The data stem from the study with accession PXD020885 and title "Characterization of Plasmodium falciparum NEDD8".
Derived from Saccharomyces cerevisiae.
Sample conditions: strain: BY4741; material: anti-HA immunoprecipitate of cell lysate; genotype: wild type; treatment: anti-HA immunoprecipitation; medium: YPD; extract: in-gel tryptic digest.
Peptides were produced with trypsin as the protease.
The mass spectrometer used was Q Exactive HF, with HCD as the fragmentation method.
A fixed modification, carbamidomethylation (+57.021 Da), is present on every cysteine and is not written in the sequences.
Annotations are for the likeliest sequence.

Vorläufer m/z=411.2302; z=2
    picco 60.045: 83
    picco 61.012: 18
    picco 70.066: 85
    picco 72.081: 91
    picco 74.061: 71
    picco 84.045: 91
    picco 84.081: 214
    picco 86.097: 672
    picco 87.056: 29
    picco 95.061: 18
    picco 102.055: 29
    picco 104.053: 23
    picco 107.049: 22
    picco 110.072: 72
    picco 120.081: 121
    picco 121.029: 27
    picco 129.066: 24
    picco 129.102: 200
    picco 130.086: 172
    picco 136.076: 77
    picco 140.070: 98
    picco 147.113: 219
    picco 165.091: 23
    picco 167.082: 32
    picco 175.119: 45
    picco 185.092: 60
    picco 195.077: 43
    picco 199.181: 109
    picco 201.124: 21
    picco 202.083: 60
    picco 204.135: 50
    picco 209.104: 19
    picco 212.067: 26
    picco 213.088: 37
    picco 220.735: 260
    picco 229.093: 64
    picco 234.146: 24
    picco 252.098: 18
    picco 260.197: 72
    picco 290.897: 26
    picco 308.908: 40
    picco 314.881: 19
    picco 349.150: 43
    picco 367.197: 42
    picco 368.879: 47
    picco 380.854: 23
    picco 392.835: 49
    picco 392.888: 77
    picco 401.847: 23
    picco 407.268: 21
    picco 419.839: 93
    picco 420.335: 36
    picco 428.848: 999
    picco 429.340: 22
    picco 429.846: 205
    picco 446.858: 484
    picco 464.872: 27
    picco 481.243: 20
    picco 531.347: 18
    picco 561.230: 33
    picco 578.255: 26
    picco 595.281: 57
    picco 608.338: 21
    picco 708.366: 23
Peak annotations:
mz,ion
147.11,y1+
204.14,y2+
367.20,y3+
481.24,y4+
595.28,y5+
708.37,y6+
129.10,y1-H2O+
130.09,y1-NH3+
578.26,y5-NH3+
199.18,a2+
84.08,K-NH3 immonium
86.10,L/I immonium
87.06,N immonium
136.08,Y immonium
Candidates, best first:
1. LLNNYGK	99%
Modified residues: none
Formula: C37H60N10O11
Calculated monoisotopic mass: 820.4443 Da
Error: +1.9 ppm
Source protein: Metal resistance protein YCF1 (YCF1, P39109)
Protein positions: 851-857
Order not fixed by the main ion series: none